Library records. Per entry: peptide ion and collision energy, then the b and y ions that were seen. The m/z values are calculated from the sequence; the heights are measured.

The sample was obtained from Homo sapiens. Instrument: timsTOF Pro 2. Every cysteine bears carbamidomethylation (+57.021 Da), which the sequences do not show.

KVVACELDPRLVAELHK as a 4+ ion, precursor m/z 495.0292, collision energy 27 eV
284.172   23.9 <y2>
458.234   15.4 <b8++>
531.825   100.0 <y9++>
558.307   41.2 <b5>
597.336   39.6 <y5>
645.880   28.9 <y11++>
687.349   27.7 <b6>
696.404   26.1 <y6>
710.401   21.6 <y12++>
726.406   2.6 <b13++>
800.433   11.6 <b7>
809.488   20.6 <y7>
825.935   35.3 <y14++>

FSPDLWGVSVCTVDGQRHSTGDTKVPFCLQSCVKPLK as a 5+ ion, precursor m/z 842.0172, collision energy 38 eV
235.108   36.9 <b2>
357.250   52.2 <y3>
485.345   48.4 <y4>
536.813   58.0 <y9++>
560.271   66.3 <b5>
738.889   100.0 <y12++>
746.351   45.8 <b6>
803.372   49.7 <b7>
831.476   66.9 <y7>
902.441   42.7 <b8>
989.018   43.9 <y17++>
1039.542   13.4 <y18++>
1072.618   38.8 <y9>
1083.058   73.2 <y19++>
1232.649   40.8 <y10>
1379.717   80.9 <y11>
1476.770   57.3 <y12>
1563.715   59.9 <b14>

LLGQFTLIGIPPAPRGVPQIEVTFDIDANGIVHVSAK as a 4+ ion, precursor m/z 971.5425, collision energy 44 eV
305.182   100.0 <y3>
404.250   36.9 <y4>
412.255   48.3 <b4>
462.767   85.2 <y9++>
498.285   39.2 <y10++>
541.309   34.7 <y5>
555.799   75.6 <y11++>
559.324   44.3 <b5>
660.372   50.6 <b6>
743.388   89.8 <y14++>
773.456   33.5 <b7>
787.974   60.8 <b15++>
793.912   55.1 <y15++>
843.446   25.0 <y16++>
886.540   40.3 <b8>
914.546   16.5 <b18++>
924.526   56.2 <y9>
943.561   22.2 <b9>
978.575   66.5 <b19++>
995.563   35.2 <y10>
1028.539   45.5 <y19++>
1056.645   38.1 <b10>
1110.590   55.1 <y11>
1149.173   33.0 <b22++>
1223.674   25.0 <y12>
1317.206   40.9 <y25++>
1485.770   39.2 <y14>

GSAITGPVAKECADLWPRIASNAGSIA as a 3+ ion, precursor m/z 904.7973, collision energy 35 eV
329.182   37.8 <b4>
347.193   17.8 <y4>
418.230   47.7 <y5>
430.230   5.6 <b5>
487.251   100.0 <b6>
619.305   36.0 <y7>
621.833   52.8 <y12++>
679.324   59.8 <b14++>
690.342   12.2 <y8>
735.867   37.8 <b15++>
735.889   51.9 <y14++>
754.409   36.9 <b9>
803.426   34.6 <y9>
828.906   65.9 <b16++>
959.527   26.2 <y10>
1011.547   17.8 <b11>
1012.025   46.3 <b19++>
1047.544   67.3 <b20++>
1056.580   27.1 <y11>
1091.060   17.8 <b21++>
1113.570   34.6 <y21++>
1142.081   36.5 <y22++>
1148.081   58.4 <b22++>
1183.600   47.2 <b23++>
1192.605   30.4 <y23++>
1212.110   35.1 <b24++>
1242.615   38.8 <b13>
1242.659   45.8 <y12>
1249.147   47.2 <y24++>
1255.626   84.1 <b25++>
1656.805   10.7 <b16>

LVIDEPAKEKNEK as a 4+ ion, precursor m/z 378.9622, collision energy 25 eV
472.264   100.0 <y8++>
518.293   18.2 <y4>
570.313   83.9 <b5>
594.299   7.3 <y10++>
647.336   75.9 <y5>
775.431   16.1 <y6>
846.468   68.6 <y7>
943.521   76.7 <y8>
1072.563   82.5 <y9>
1187.590   51.8 <y10>

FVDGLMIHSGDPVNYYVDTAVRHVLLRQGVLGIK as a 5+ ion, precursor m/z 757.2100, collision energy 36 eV
247.144   79.8 <b2>
317.218   38.2 <y3>
362.171   80.3 <b3>
419.193   77.5 <b4>
430.302   71.3 <y4>
457.234   68.0 <b8++>
492.322   62.4 <y9++>
529.260   39.9 <b10++>
532.277   47.2 <b5>
586.774   52.8 <b11++>
635.300   100.0 <b12++>
663.317   29.8 <b6>
666.927   62.9 <y12++>
741.856   59.6 <b14++>
776.401   50.0 <b7>
794.512   63.5 <y14++>
823.388   44.9 <b15++>
830.031   72.5 <y15++>
870.552   61.8 <y8>
880.555   54.5 <y16++>
913.460   68.0 <b8>
938.068   75.8 <y17++>
954.453   33.7 <b17++>
987.602   65.7 <y18++>
1011.967   66.8 <b18++>
1057.514   61.8 <b10>
1069.134   58.4 <y19++>
1096.720   42.7 <y10>
1150.666   65.7 <y20++>
1172.541   41.6 <b11>
1195.788   42.7 <y11>
1207.687   92.1 <y21++>
1257.221   25.3 <y22++>
1269.593   24.2 <b12>
1305.748   38.8 <y23++>
1368.662   39.9 <b13>
1391.772   52.8 <y25++>
1435.288   45.5 <y26++>

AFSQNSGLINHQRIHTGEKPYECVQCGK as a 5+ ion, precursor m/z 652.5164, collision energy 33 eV
306.145   69.3 <b3>
364.165   60.8 <y3>
492.223   78.4 <y4>
570.744   71.3 <y9++>
591.292   23.1 <y5>
649.318   65.8 <b12++>
751.323   100.0 <y6>
880.365   41.7 <y7>
1114.028   55.3 <y18++>
1140.481   28.6 <y9>
1171.050   75.9 <y19++>

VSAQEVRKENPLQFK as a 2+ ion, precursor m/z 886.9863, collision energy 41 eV
294.181   100.0 <y2>
632.377   24.5 <y5>
746.420   16.7 <y6>
770.416   10.7 <b7>
1003.557   31.0 <y8>
1258.727   30.1 <y10>
1351.733   16.7 <b12>
1626.860   6.0 <b14>

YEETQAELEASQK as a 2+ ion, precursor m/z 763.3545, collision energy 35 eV
293.113   80.9 <b2>
362.203   100.0 <y3>
422.156   50.4 <b3>
433.241   77.1 <y4>
523.203   43.5 <b4>
562.283   85.5 <y5>
651.262   37.4 <b5>
675.367   87.0 <y6>
722.299   54.2 <b6>
804.410   74.8 <y7>
851.342   66.4 <b7>
875.447   58.8 <y8>
964.426   81.7 <b8>
1003.505   56.5 <y9>
1093.468   53.4 <b9>
1104.553   42.0 <y10>
1164.505   61.1 <b10>
1233.596   74.8 <y11>
1251.538   25.2 <b11>
1362.638   14.5 <y12>

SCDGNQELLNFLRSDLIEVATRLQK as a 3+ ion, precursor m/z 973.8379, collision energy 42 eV
275.171   6.7 <y2>
529.322   37.3 <y9++>
585.864   100.0 <y10++>
645.404   62.0 <y5>
662.220   69.3 <b6>
716.441   9.3 <y6>
774.367   53.3 <b13++>
791.262   59.3 <b7>
821.486   82.7 <y14++>
875.397   72.7 <b15++>
904.346   55.3 <b8>
931.939   71.3 <b16++>
944.552   37.3 <y8>
952.042   44.7 <y16++>
988.481   48.7 <b17++>
1008.584   81.3 <y17++>
1053.002   36.7 <b18++>
1057.636   36.7 <y9>
1065.126   37.3 <y18++>
1138.055   47.3 <b20++>
1250.698   46.7 <y21++>
1278.542   41.3 <b11>
1336.722   62.0 <y23++>
1391.626   32.7 <b12>

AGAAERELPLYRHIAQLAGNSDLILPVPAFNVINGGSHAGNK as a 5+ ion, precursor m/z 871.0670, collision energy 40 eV
389.214   43.5 <y4>
693.350   83.5 <y14++>
732.889   42.9 <b13++>
741.876   78.8 <y15++>
789.431   100.0 <b14++>
791.410   72.4 <y16++>
798.410   48.2 <b8>
839.937   83.0 <y17++>
841.391   57.7 <y9>
888.979   43.5 <b16++>
896.479   55.3 <y18++>
945.521   45.9 <b17++>
953.021   59.4 <y19++>
954.475   42.9 <y10>
981.039   45.9 <b18++>
1009.550   53.5 <b19++>
1009.563   11.8 <y20++>
1053.544   75.9 <y11>
1066.572   66.5 <b20++>
1067.076   23.5 <y21++>
1110.592   60.6 <y22++>
1167.587   35.3 <y12>
1167.601   52.9 <b22++>
1167.614   48.8 <y23++>
1224.143   61.2 <b23++>
1280.685   74.7 <b24++>
1314.655   51.2 <y13>
1327.712   21.8 <b12>
1337.227   44.1 <b25++>
1482.745   6.5 <y15>
1581.813   34.7 <y16>

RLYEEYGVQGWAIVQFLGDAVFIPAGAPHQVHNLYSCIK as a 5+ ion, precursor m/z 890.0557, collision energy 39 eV
456.217   50.0 <b7++>
562.298   31.8 <b4>
567.292   38.1 <y9++>
598.291   71.6 <b10++>
691.341   52.1 <b5>
699.851   43.7 <y11++>
726.849   19.5 <b12++>
748.377   55.9 <y12++>
783.391   49.6 <b13++>
783.407   41.9 <y6>
847.925   44.9 <y15++>
854.404   40.3 <b6>
896.452   73.7 <y16++>
896.954   100.0 <b15++>
897.450   41.9 <y7>
911.426   26.3 <b7>
952.994   16.9 <y17++>
970.489   39.8 <b16++>
1010.494   35.6 <b8>
1026.528   31.3 <y18++>
1027.031   34.3 <b17++>
1034.509   19.5 <y8>
1055.542   40.7 <b18++>
1076.062   22.9 <y19++>
1111.581   35.2 <y20++>
1133.577   19.9 <y9>
1138.553   19.1 <b9>
1148.573   32.6 <b20++>
1195.574   24.6 <b10>
1197.605   8.5 <y22++>
1198.108   83.5 <b21++>
1254.147   39.0 <y23++>
1327.681   29.7 <y24++>
1328.184   40.7 <b23++>
1452.691   28.4 <b12>
1565.775   18.2 <b13>
1623.806   29.7 <y14>
1664.843   8.1 <b14>

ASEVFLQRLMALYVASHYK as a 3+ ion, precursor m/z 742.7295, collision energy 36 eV
310.176   31.4 <y2>
387.187   18.4 <b4>
434.222   36.8 <y7++>
447.235   33.8 <y3>
466.253   43.1 <b8++>
490.764   47.8 <y8++>
522.795   38.8 <b9++>
534.256   47.8 <b5>
534.267   25.8 <y4>
588.316   45.8 <b10++>
605.304   74.9 <y5>
623.834   33.1 <b11++>
647.340   25.1 <b6>
648.344   17.7 <y11++>
680.376   43.1 <b12++>
704.373   45.1 <y6>
726.395   31.8 <y12++>
761.908   44.8 <b13++>
790.424   4.0 <y13++>
846.961   30.1 <b15++>
846.966   32.1 <y14++>
867.436   36.1 <y7>
890.477   22.4 <b16++>
920.501   93.0 <y15++>
931.500   38.5 <b8>
970.035   100.0 <y16++>
980.520   20.1 <y8>
1034.556   68.6 <y17++>
1044.584   22.4 <b9>
1051.557   48.5 <y9>
1078.072   34.8 <y18++>
1175.624   19.7 <b10>
1182.598   25.4 <y10>
1246.661   6.7 <b11>
1295.682   16.7 <y11>
1359.745   20.1 <b12>